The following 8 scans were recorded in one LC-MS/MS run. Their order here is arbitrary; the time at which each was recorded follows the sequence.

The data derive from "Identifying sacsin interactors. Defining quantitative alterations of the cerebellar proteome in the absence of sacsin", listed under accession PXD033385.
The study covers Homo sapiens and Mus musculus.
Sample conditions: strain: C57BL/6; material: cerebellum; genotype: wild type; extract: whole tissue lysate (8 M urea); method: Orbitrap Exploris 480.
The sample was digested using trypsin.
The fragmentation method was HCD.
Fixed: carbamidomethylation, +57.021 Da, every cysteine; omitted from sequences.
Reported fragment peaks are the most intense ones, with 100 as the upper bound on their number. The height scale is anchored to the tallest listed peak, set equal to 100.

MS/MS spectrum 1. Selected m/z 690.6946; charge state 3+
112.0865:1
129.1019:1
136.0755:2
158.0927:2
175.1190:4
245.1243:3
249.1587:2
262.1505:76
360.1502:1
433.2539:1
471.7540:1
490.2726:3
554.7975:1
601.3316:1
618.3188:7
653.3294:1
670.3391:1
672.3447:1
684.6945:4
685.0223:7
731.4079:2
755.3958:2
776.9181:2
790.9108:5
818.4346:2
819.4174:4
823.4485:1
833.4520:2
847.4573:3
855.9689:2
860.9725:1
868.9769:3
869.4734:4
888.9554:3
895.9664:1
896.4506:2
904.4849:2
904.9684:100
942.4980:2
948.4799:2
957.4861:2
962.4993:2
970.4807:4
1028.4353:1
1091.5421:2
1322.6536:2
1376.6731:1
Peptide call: IYRNLYREGSSIGAIDSR
Est. probability: 99%
Fragment ions:
175.1190  y1
262.1505  y2
618.3188  y6
731.4079  y7
818.4346  y8
962.4993  y10
1091.5421  y11
819.4174  y15²⁺
433.2539  b3
823.4485  b6
490.2726  b7²⁺
554.7975  b8²⁺
670.3391  b11²⁺
755.3958  b13²⁺
790.9108  b14²⁺
847.4573  b15²⁺
904.9684  b16²⁺
948.4799  b17²⁺
158.0927  y1-NH3
245.1243  y2-NH3
360.1502  y3-NH3
888.9554  y16-NH3²⁺
970.4807  y17-NH3²⁺
1322.6536  b11-NH3
895.9664  b16-H2O²⁺
896.4506  b16-NH3²⁺
249.1587  a2
684.6945  precursor-H2O³⁺
685.0223  precursor-NH3³⁺
112.0865  Imm-R-NH3
136.0755  Imm-Y
Eluted at 34.7 min

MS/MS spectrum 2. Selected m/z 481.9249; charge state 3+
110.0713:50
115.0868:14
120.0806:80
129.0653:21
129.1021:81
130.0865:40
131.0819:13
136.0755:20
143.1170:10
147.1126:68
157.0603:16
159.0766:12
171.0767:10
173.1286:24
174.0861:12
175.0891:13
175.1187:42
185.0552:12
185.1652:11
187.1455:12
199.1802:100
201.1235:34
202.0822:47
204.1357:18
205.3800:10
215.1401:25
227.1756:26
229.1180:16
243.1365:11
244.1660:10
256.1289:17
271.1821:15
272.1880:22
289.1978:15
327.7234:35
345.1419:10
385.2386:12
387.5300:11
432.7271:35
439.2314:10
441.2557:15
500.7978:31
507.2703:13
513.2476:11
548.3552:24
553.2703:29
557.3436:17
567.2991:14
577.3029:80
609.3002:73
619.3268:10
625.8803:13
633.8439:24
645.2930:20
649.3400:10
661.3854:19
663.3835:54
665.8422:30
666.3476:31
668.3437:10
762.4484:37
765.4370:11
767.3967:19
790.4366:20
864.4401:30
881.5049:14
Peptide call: LLGM[Oxidation]EDDIPLRR
Est. probability: 99%
Fragment ions:
175.1187  y1
271.1821  y4²⁺
327.7234  y5²⁺
385.2386  y6²⁺
507.2703  y8²⁺
387.5300  y9³⁺
609.3002  y10²⁺
665.8422  y11²⁺
227.1756  b2
577.3029  y10-CH4SO²⁺
633.8439  y11-CH4SO²⁺
199.1802  a2
666.3476  y11²⁺ M+1
Eluted at 50.0 min

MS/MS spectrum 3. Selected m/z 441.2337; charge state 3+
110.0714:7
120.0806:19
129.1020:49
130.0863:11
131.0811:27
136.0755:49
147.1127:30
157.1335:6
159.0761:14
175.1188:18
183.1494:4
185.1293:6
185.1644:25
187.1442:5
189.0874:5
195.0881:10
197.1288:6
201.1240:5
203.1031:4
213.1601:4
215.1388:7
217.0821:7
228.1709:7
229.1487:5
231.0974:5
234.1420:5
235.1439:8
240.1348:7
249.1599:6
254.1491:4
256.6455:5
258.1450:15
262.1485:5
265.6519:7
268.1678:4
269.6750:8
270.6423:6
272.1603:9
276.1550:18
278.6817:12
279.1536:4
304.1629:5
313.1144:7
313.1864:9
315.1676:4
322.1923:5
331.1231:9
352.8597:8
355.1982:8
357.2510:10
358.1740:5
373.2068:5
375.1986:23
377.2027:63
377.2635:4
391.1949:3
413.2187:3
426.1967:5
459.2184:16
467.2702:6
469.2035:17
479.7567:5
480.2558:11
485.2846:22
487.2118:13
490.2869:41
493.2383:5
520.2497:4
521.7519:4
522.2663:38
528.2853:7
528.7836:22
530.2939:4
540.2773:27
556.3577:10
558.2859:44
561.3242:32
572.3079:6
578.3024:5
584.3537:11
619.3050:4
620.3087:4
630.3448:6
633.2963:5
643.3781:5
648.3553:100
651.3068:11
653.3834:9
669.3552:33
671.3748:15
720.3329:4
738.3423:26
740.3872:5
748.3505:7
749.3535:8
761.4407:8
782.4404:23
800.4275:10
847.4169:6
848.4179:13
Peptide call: IRQSVSEFAER
Est. probability: 99%
Fragment ions:
175.1188  y1
304.1629  y2
375.1986  y3
522.2663  y4
651.3068  y5
738.3423  y6
485.2846  b4
584.3537  b5
671.3748  b6
800.4275  b7
358.1740  y3-NH3
633.2963  y5-H2O
720.3329  y6-H2O
467.2702  b4-H2O
234.1420  b4-H2O²⁺
653.3834  b6-H2O
556.3577  a5
120.0806  Imm-F
Probably co-isolated: VKGDGTISAITEK (3+), giving y1 147.1127, b2 228.1709, y2 276.1550, y3 377.2027, y4 490.2869, b6 558.2859, y5 561.3242, y6 648.3553, y7 761.4407
Eluted at 23.9 min

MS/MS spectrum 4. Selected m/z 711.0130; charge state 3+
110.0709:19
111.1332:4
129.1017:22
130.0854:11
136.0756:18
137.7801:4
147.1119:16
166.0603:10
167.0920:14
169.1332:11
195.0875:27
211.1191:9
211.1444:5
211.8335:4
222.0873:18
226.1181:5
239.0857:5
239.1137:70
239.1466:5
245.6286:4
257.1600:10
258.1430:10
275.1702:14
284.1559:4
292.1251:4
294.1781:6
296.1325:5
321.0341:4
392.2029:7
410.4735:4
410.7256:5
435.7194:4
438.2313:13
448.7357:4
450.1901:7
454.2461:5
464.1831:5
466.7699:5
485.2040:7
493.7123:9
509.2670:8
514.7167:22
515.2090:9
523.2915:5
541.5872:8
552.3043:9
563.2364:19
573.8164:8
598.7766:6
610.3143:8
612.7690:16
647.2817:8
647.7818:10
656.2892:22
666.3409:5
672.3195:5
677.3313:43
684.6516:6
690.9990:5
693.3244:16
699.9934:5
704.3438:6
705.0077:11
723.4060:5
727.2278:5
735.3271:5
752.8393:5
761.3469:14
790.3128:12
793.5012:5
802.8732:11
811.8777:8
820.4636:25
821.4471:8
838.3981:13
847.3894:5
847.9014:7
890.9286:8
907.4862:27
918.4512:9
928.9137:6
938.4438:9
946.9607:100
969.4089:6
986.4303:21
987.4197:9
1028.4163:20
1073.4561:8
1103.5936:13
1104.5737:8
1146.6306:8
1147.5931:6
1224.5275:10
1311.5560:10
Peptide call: THGCGRTEEPVSPLTAYQK
Est. probability: 99%
Fragment ions:
147.1119  y1
275.1702  y2
438.2313  y3
509.2670  y4
610.3143  y5
723.4060  y6
820.4636  y7
410.7256  y7²⁺
907.4862  y8
454.2461  y8²⁺
1103.5936  y10
552.3043  y10²⁺
918.4512  y16²⁺
946.9607  y17²⁺
239.1137  b2
296.1325  b3
450.1901  b8²⁺
1028.4163  b9
514.7167  b9²⁺
563.2364  b10²⁺
1224.5275  b11
612.7690  b11²⁺
1311.5560  b12
656.2892  b12²⁺
761.3469  b14²⁺
811.8777  b15²⁺
847.3894  b16²⁺
928.9137  b17²⁺
129.1017  y1-H2O
130.0854  y1-NH3
257.1600  y2-H2O
258.1430  y2-NH3
938.4438  y17-NH3²⁺
647.2817  b12-H2O²⁺
647.7818  b12-NH3²⁺
752.8393  b14-NH3²⁺
802.8732  b15-H2O²⁺
838.3981  b16-H2O²⁺
211.1191  a2
705.0077  precursor-H2O³⁺
167.0920  internal HG-CO
195.0875  internal HG
211.1444  internal PL
284.1559  internal PVS
292.1251  internal YQ
110.0709  Imm-H
136.0756  Imm-Y
Eluted at 27.6 min

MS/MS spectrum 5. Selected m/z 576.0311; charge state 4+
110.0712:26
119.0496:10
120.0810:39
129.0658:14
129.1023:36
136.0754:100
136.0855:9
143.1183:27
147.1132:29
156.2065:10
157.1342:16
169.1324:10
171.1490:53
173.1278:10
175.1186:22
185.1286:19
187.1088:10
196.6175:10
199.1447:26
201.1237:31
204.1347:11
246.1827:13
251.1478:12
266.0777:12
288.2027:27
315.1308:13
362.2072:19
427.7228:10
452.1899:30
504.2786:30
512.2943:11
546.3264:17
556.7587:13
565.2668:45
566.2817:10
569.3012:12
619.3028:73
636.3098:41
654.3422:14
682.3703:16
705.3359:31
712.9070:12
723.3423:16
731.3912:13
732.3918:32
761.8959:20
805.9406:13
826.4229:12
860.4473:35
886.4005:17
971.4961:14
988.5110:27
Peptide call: HQADIASYQDAIQQLDSELR
Est. probability: 99%
Fragment ions:
175.1186  y1
288.2027  y2
504.2786  y4
619.3028  y5
732.3918  y6
860.4473  y7
988.5110  y8
452.1899  b4
565.2668  b5
636.3098  b6
723.3423  b7
886.4005  b8
705.3359  b7-H2O
157.1342  internal IA-CO
185.1286  internal IA
315.1308  internal QAD
110.0712  Imm-H
136.0754  Imm-Y
Eluted at 68.6 min

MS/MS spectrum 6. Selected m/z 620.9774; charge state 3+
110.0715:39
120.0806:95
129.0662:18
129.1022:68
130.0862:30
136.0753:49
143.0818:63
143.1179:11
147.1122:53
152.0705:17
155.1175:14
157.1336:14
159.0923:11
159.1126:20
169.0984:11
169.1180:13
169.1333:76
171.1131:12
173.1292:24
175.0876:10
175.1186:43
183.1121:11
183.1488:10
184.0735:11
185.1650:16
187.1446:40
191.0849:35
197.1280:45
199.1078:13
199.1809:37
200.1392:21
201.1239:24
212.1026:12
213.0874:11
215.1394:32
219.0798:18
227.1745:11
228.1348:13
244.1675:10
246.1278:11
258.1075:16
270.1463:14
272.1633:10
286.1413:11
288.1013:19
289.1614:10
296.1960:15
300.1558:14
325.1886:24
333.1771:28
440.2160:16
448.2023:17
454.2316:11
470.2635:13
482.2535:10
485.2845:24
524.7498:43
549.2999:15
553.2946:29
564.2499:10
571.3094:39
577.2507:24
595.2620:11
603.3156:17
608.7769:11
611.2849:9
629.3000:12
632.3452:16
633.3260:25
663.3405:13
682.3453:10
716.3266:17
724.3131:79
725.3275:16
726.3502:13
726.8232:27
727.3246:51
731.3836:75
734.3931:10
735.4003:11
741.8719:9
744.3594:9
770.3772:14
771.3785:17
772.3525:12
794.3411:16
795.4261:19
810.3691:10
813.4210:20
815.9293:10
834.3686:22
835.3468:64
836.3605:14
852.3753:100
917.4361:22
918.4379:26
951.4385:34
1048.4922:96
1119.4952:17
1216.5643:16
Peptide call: LTVADALEPVQFEDGEK
Est. probability: 99%
Fragment ions:
147.1122  y1
333.1771  y3
448.2023  y4
577.2507  y5
724.3131  y6
852.3753  y7
951.4385  y8
1048.4922  y9
524.7498  y9²⁺
215.1394  b2
571.3094  b6
813.4210  b8
129.1022  y1-H2O
130.0862  y1-NH3
834.3686  y7-H2O
835.3468  y7-NH3
197.1280  b2-H2O
296.1960  b3-H2O
482.2535  b5-H2O
553.2946  b6-H2O
795.4261  b8-H2O
187.1446  a2
258.1075  internal ADA
286.1413  internal VAD
300.1558  internal DAL
325.1886  internal PVQ
454.2316  internal EPVQ
716.3266  internal PVQFED
120.0806  Imm-F
Eluted at 63.2 min

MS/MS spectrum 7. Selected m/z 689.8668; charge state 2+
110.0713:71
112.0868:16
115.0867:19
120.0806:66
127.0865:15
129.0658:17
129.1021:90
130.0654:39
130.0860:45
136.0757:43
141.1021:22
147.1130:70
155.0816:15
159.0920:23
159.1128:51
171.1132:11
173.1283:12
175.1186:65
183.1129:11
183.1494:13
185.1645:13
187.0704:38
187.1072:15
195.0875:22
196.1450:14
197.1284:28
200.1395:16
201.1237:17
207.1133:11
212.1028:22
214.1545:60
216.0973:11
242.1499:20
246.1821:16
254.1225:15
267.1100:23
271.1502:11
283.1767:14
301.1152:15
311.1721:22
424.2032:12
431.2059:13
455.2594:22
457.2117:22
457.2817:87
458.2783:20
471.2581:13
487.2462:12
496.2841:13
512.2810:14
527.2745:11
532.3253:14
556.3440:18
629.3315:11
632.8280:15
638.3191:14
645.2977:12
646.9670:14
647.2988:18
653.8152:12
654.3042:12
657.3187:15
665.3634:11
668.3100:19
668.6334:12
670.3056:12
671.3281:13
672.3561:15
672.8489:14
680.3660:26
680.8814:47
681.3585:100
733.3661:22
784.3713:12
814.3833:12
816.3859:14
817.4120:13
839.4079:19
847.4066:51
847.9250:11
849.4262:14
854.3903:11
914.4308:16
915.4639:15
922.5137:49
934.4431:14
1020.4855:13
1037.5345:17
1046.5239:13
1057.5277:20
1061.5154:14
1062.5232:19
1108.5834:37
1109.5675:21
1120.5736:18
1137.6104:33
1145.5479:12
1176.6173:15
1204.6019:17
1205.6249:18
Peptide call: NRADYLNPLFR
Est. probability: 99%
Fragment ions:
175.1186  y1
532.3253  y4
922.5137  y7
1037.5345  y8
1108.5834  y9
271.1502  b2
457.2117  b4
733.3661  b6
847.4066  b7
424.2032  b7²⁺
1057.5277  b9
1204.6019  b10
629.3315  y5-NH3
254.1225  b2-NH3
1176.6173  a10
681.3585  precursor-NH3²⁺
112.0868  Imm-R-NH3
120.0806  Imm-F
136.0757  Imm-Y
Eluted at 47.2 min

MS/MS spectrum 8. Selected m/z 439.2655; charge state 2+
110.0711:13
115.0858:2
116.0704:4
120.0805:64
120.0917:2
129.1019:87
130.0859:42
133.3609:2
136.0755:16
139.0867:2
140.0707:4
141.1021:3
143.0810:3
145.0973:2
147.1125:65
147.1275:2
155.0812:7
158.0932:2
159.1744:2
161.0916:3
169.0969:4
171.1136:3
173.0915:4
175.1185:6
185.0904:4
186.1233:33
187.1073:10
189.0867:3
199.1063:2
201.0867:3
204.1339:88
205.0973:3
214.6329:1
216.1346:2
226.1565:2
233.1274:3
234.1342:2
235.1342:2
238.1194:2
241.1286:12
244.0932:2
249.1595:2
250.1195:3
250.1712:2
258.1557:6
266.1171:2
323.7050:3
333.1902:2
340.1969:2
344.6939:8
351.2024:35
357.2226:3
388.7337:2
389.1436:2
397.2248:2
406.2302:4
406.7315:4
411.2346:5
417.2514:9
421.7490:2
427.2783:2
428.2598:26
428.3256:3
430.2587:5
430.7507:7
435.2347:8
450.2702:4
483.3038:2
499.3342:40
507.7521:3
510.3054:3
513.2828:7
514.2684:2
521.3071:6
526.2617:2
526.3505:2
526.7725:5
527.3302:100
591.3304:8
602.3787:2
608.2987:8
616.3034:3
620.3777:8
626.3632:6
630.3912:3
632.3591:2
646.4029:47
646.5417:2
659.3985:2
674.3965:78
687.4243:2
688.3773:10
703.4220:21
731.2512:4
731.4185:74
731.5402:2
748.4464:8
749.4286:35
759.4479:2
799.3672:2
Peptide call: TRVAVFGK
Est. probability: 99%
Fragment ions:
147.1125  y1
204.1339  y2
351.2024  y3
450.2702  y4
521.3071  y5
620.3777  y6
258.1557  b2
357.2226  b3
428.2598  b4
214.6329  b4²⁺
527.3302  b5
674.3965  b6
731.4185  b7
129.1019  y1-H2O
130.0859  y1-NH3
186.1233  y2-H2O
187.1073  y2-NH3
333.1902  y3-H2O
759.4479  y7-NH3
241.1286  b2-NH3
340.1969  b3-NH3
411.2346  b4-NH3
510.3054  b5-NH3
499.3342  a5
646.4029  a6
703.4220  a7
430.2587  precursor-H2O²⁺
430.7507  precursor-NH3²⁺
171.1136  internal VA
205.0973  internal FG
417.2514  internal VAVF
120.0805  Imm-F
Eluted at 22.7 min